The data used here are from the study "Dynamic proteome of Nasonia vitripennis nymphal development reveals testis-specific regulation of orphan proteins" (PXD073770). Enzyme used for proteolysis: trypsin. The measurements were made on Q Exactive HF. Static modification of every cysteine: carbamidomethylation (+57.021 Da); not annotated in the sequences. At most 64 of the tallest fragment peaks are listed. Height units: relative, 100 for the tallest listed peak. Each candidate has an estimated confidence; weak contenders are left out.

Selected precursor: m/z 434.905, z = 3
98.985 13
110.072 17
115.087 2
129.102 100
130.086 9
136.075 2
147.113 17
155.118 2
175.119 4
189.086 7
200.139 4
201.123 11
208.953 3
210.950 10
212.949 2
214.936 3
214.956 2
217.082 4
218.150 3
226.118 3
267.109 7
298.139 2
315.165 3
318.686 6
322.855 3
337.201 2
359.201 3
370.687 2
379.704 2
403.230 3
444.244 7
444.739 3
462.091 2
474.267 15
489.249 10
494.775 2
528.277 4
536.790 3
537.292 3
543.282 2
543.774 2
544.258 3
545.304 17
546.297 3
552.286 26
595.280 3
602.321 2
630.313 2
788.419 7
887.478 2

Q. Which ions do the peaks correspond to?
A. {"129.102": "y1-H2O", "552.286": "y11++", "147.113": "y1", "545.304": "y6", "474.267": "y5", "201.123": "y2-NH3", "130.086": "y1-NH3", "788.419": "y8", "444.244": "y9++", "528.277": "y6-NH3", "200.139": "b2", "218.150": "y2", "315.165": "b3", "403.230": "y4", "543.282": "b11++", "494.775": "y10++", "543.774": "y11-NH3++", "379.704": "b7++", "630.313": "b6", "298.139": "b3-NH3", "337.201": "y7++"}

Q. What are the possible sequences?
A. AKDTVDKAAANAK
Probability correct: 99%

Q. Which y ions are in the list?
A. y1, y2, y4, y5, y6, y7, y8, y9, y10 and y11.

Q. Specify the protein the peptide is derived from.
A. Ankyrin-2-like (A0A7M7Q4G2), residues 4050 to 4062 (not unique: other genes encoding it, 29).

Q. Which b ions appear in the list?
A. b2, b3, b6, b7 and b11.

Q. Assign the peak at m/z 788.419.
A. At m/z 788.419 the ion is y8, which denotes the last 8 residues (DKAAANAK), charge 1+.